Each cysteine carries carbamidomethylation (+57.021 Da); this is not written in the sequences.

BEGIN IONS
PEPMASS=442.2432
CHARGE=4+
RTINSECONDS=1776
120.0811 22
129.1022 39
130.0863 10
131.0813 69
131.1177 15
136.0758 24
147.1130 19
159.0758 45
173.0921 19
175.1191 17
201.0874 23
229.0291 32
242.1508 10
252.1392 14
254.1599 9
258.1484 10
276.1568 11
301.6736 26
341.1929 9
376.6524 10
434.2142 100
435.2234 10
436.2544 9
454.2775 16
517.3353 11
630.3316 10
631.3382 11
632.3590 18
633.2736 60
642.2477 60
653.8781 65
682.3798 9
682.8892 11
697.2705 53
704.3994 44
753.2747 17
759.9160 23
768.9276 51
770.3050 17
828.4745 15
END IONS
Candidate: ASAETPRPQPVDKLEK
Certainty: 0.99
Mods: none
Molecular formula: C76H128N22O26
Theoretical neutral mass: 1764.9370 Da
Error: +3.8 ppm
Intensity explained: 43%
Backbone bonds with an ion: 9 of 15
Taxon: Homo sapiens
Neutral mass: 1764.944 Da
Stretches of unproven order: A1-S2, P6-Q9, P10-V11, K13-L14
Assigned peaks:
  129.1022 y1-H2O
  130.0863 y1-NH3
  131.0813 a2
  147.1130 y1
  159.0758 b2
  258.1484 y2-H2O
  276.1568 y2
  436.2544 y11+++
  517.3353 y4
  632.3590 y5
  653.8781 y11++
  682.3798 PVDKLE internal
  704.3994 y12++
  759.9160 y13-H2O++
  768.9276 y13++
  828.4745 y7

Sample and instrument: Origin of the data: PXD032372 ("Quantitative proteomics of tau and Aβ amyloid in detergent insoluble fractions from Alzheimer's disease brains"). Source species: Homo sapiens. Conditions of this sample: material: frontal cortex; clinical group: Alzheimer's disease. Proteins were digested with trypsin. The measurements used Orbitrap Eclipse as the mass spectrometer and HCD for fragmentation.